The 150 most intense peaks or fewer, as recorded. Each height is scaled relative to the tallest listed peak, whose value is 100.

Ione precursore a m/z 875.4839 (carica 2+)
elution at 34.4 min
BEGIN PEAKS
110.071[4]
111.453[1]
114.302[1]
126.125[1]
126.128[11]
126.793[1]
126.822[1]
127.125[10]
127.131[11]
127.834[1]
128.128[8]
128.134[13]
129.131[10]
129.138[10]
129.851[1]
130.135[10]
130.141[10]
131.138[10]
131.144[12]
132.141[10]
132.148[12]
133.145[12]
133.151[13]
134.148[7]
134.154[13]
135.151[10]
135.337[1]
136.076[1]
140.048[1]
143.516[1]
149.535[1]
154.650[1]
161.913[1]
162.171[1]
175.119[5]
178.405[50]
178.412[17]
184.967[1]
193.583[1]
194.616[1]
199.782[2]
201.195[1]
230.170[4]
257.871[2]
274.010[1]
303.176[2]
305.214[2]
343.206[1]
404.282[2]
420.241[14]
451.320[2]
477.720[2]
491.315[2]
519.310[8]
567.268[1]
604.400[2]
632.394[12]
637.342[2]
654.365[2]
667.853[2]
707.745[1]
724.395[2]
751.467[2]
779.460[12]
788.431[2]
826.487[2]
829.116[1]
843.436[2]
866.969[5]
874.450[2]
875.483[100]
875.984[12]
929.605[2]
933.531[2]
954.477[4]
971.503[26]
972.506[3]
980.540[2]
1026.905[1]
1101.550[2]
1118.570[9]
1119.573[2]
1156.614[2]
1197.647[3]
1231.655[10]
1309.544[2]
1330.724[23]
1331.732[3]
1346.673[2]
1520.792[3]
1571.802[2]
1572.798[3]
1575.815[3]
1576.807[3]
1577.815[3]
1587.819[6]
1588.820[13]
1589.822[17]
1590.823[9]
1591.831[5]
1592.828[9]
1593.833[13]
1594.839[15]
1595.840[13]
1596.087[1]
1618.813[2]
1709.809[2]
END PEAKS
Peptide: (+304.21)-DVLFPGYTHLQR [99%]
Mods: a TMTpro tag on the N-terminus; Calculated mass: 1748.9534 Da; Error: -0.1 ppm; Intensity explained: 66%; Source protein: Argininosuccinate lyase (ASL, P04424); Neutral mass: 1748.953 Da
Fragment assignments: 175.119 [y1], 303.176 [y2], 654.365 [y5], 971.503 [y8], 1118.570 [y9], 1231.655 [y10], 1330.724 [y11], 420.241 [b1], 519.310 [b2], 632.394 [b3], 779.460 [b4], 933.531 [b6], 1197.647 [b8], 667.853 [b9 2+], 724.395 [b10 2+], 788.431 [b11 2+], 637.342 [y5-NH3], 954.477 [y8-NH3], 1101.550 [y9-NH3], 491.315 [a2], 604.400 [a3], 751.467 [a4], 866.969 [precursor-NH3 2+], 875.483 [precursor 2+], 110.071 [immonium H], 136.076 [immonium Y], 305.214 [intact tag], 126.125 [reporter], 126.128 [reporter], 127.125 [reporter], 127.131 [reporter], 128.128 [reporter], 128.134 [reporter], 129.131 [reporter], 129.138 [reporter], 130.135 [reporter], 130.141 [reporter], 131.138 [reporter], 131.144 [reporter], 132.141 [reporter], 132.148 [reporter], 133.145 [reporter], 133.151 [reporter], 134.148 [reporter], 134.154 [reporter], 135.151 [reporter], 875.984 [precursor 2+ M+1], 972.506 [y8 M+1], 1119.573 [y9 M+1], 1331.732 [y11 M+1]

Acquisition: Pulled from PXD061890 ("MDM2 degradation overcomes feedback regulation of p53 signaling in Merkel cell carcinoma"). The sample was prepared from Homo sapiens. enzyme=trypsin. Run on Orbitrap Fusion Lumos, fragmented with HCD.